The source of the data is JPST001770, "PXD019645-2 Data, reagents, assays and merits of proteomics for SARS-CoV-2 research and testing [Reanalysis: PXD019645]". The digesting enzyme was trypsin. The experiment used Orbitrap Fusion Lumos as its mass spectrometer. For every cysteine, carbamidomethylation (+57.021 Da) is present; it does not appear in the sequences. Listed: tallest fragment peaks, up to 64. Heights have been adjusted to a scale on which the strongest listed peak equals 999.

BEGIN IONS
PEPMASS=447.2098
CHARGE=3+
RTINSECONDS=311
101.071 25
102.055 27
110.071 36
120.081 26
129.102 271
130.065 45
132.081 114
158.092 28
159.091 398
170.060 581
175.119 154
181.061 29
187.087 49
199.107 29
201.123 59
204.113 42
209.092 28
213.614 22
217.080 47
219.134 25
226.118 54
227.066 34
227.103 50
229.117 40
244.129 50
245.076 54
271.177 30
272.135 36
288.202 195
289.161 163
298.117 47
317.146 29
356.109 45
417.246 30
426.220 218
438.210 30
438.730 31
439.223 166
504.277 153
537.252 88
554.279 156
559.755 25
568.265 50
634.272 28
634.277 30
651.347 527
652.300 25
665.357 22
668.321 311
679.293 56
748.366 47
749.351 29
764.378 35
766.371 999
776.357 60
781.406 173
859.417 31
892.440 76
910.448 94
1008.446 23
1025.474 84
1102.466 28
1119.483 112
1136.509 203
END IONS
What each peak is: 175.119 [y1], 289.161 [y2], 426.220 [y3], 213.614 [y3^2+], 554.279 [y4], 668.321 [y5], 781.406 [y6], 910.448 [y7], 1025.474 [y8], 158.092 [y1-NH3], 272.135 [y2-NH3], 537.252 [y4-NH3], 764.378 [y6-NH3], 892.440 [y7-H2O], 1008.446 [y8-NH3], 1136.509 [y9-NH3], 568.265 [y9-H2O^2+], 298.117 [b2-NH3], 101.071 [Q immonium], 102.055 [E immonium], 110.071 [H immonium], 159.091 [W immonium]
Candidate peptides:
* WQDELNQHNR, probability 99%
Chemical formula: C56H82N20O19; Calculated mass: 1338.6065 Da; Precursor error: +0.8 ppm; Explained intensity: 36%; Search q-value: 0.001; Measured neutral mass: 1338.608 Da; Order taken from the database: W1-Q2